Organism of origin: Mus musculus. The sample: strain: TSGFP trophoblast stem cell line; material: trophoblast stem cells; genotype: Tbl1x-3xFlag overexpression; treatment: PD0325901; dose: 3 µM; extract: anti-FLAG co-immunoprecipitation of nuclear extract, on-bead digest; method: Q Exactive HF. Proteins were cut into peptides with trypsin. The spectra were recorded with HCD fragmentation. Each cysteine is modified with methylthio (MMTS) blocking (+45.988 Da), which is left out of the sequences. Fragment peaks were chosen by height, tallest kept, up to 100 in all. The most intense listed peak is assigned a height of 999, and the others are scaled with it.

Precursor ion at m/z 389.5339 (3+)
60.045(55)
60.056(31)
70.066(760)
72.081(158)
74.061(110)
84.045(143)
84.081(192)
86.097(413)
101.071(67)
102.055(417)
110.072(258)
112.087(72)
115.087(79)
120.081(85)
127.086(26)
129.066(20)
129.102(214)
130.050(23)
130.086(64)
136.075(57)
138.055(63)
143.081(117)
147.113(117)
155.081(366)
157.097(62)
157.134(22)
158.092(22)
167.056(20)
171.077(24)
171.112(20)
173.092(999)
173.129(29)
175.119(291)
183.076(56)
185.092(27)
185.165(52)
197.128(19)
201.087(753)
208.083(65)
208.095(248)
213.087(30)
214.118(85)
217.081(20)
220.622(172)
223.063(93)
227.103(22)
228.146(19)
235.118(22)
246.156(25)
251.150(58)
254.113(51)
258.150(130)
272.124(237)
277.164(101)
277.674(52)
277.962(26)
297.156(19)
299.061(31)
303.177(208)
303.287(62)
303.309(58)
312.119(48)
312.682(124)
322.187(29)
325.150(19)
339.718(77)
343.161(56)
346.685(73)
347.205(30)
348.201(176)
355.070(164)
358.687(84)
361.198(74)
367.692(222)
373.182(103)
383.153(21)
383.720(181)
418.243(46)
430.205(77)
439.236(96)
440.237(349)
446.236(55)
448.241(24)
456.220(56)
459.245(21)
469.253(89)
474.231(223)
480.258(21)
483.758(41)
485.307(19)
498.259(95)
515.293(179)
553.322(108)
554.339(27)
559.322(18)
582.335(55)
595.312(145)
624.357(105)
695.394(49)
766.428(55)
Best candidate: AEAEAAAIHGAR [99%]
Modifications: none
Elemental formula: C48H79N17O17
Matched intensity: 53%
Cleavages seen: 10 of 11
Protein match: RNA-binding protein 26 (Rbm26, Q6NZN0)
Location: 941-952
Taxon: Mus musculus
Assignments:
mz,ion
173.09,a2
201.09,b2
102.06,immonium E
86.10,immonium L/I
440.24,y4
175.12,y1
110.07,immonium H
272.12,b3
303.18,y3
383.72,y8²⁺
348.20,y7²⁺
220.62,y4²⁺
84.05,immonium E-H2O
312.68,y6²⁺
143.08,internal AA
553.32,y5
624.36,y6
277.16,y5²⁺
439.24,y9-H2O²⁺
214.12,internal AAA
115.09,internal AA-CO
112.09,immonium R-NH3
101.07,internal GA-CO
251.15,internal IH
183.08,b2-H2O
343.16,internal AEAA
766.43,y8
254.11,b3-H2O
695.39,y7
483.76,y10²⁺
322.19,internal AIH
246.16,y2
448.24,y9²⁺
158.09,y1-NH3
383.15,b4-H2O
129.07,internal GA
228.15,y2-H2O